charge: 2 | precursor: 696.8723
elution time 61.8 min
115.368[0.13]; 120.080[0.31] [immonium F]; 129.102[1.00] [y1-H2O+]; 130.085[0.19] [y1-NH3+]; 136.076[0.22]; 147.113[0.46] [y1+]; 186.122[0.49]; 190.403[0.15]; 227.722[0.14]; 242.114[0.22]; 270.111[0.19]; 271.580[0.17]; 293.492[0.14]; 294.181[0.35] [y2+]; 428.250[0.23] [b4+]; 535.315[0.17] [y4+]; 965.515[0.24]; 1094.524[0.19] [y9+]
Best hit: LGKEESVDQLFK
Reliability: 0.90
Modifications: none | Molecular formula: C62H101N15O21 | Theoretical neutral mass: 1391.7296 Da | Backbone bonds with an ion: 5 of 11 | Source protein: Anaerobic ribonucleoside-triphosphate reductase (nrdD, A0A0H2ZR20) | Species: Streptococcus pneumoniae | Measured neutral mass: 1391.730 Da | Residues whose order the peaks leave open: L1-K3, E5-D8, Q9-L10

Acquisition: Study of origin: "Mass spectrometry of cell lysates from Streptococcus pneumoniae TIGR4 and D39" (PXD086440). The study covers Streptococcus pneumoniae TIGR4 and Streptococcus pneumoniae D39. Conditions of this sample: strain: TIGR4; genotype: wild type; material: cell lysate; extract: size-exclusion fractions 4-5, >10 kDa, SDS-PAGE band. The proteins underwent trypsin digestion. Instrument = Q Exactive HF.